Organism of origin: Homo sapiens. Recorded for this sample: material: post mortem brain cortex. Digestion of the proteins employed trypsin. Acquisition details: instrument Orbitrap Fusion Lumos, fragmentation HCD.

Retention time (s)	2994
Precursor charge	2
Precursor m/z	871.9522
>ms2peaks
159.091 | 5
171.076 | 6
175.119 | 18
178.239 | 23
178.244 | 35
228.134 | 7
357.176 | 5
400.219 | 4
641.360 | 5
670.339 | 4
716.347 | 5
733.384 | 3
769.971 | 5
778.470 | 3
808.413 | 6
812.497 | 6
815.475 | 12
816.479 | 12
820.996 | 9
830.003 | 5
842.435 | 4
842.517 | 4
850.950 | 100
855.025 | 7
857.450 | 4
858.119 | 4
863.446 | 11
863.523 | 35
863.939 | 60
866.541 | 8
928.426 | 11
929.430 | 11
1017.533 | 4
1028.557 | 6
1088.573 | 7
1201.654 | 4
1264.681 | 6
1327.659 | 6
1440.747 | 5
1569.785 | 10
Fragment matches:
175.119 y1 +R
815.475 y6
716.347 b6
928.426 b8 +PD
400.219 y3-NH3
863.446 precursor-NH3 2+
159.091 W immonium
816.479 y6 isotope
929.430 b8 isotope
Peptide: [Carbamyl]-FANSPRPDLWVLER, probability 35%
Measured neutral mass: 1741.890 Da